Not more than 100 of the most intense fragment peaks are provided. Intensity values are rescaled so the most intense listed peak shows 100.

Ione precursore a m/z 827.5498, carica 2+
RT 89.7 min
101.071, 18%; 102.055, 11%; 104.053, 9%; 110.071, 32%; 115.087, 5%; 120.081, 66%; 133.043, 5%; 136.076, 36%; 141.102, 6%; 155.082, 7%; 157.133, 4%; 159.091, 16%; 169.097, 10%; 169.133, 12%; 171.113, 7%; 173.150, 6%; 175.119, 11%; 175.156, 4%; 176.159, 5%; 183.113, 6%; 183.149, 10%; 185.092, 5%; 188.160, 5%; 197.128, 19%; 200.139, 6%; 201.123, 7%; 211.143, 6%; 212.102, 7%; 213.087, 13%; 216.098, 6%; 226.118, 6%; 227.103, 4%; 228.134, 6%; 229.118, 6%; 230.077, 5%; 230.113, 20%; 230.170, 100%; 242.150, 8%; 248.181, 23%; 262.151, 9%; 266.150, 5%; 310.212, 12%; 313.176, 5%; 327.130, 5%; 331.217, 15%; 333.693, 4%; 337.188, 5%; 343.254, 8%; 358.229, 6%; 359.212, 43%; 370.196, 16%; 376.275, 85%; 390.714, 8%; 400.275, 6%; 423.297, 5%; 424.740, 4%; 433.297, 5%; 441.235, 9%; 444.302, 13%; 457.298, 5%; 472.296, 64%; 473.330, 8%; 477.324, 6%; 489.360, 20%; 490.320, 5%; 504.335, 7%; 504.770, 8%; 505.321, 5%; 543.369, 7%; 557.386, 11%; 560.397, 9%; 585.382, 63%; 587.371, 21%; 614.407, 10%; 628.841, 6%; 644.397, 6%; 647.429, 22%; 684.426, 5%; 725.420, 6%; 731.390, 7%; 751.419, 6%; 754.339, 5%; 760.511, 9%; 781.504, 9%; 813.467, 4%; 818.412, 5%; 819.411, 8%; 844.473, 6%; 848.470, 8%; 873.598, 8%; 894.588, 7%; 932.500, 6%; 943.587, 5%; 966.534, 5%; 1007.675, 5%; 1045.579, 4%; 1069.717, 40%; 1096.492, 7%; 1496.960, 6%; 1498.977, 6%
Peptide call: (tmt)-ELLPVLISAIK(tmt) (0.99)
Mods: a TMT 6/10/11-plex tag on the N-terminus and a TMT 6/10/11-plex tag on K11; Theoretical neutral mass: 1653.0846 Da; Precursor error: +0.3 ppm; Intensity explained: 44%; Bonds covered: 9 of 10; Observed mass: 1653.085 Da; Residues the ladder does not order: P4-V5
Fragment ions:
102.055  Imm-E
230.170  tag ion
310.212  int(LPV)
331.217  a1
359.212  b1
376.275  y1
423.297  int(LLPV)
444.302  a2
472.296  b2
489.360  y2
543.369  y3-NH3
557.386  a3
560.397  y3
585.382  b3
647.429  y4
760.511  y5
781.504  b5
873.598  y6
894.588  b6
1007.675  b7
1069.717  y8

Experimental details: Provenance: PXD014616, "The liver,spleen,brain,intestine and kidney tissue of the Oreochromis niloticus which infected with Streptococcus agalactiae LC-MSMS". The sample originates from Oreochromis niloticus niloticus. Nile tilapia were infected with a virulent Streptococcus agalactiae strain (HN016) or its attenuated passage-derived strain (YM001), alongside uninfected controls, to study how the pathogen causes acute meningitis. Host tissues were analysed by TMT-labelled quantitative proteomics with high-pH peptide fractionation. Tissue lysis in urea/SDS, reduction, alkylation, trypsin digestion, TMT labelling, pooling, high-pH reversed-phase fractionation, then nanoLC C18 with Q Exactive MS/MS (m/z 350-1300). Conditions of this sample: fraction: 10. Protein digestion was performed with trypsin. MS/MS on Q Exactive, fragmentation by HCD.